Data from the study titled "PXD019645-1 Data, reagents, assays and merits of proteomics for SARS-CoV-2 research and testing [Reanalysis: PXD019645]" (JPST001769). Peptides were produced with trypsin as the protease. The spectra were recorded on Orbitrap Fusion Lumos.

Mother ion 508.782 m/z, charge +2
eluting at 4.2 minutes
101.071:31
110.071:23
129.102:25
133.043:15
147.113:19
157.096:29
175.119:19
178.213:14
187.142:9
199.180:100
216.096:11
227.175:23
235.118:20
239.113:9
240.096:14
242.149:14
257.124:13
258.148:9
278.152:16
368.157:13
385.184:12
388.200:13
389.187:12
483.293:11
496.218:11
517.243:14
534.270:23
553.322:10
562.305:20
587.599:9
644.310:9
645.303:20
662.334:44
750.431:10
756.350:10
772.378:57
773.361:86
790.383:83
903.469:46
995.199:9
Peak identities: 147.113 y1 +K | 278.152 y2 +M | 534.270 y4 +QQ | 662.334 y5 +Q | 790.383 y6 +Q | 903.469 y7 +L | 227.175 b2 +IL | 483.293 b4 +QQ | 129.102 y1-H2O | 388.200 y3-H2O | 389.187 y3-NH3 | 517.243 y4-NH3 | 645.303 y5-NH3 | 773.361 y6-NH3 | 199.180 a2 | 242.149 int. LQ | 257.124 int. QQ | 385.184 int. QQQ | 101.071 Q immonium
Peptide matches:
1) ILQQQQMK (confidence 99%)
PTMs: none; Formula: C43H77N13O13S; Bond coverage: 6 of 7; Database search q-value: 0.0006; Measured neutral mass: 1015.549 Da; Stretches of unproven order: none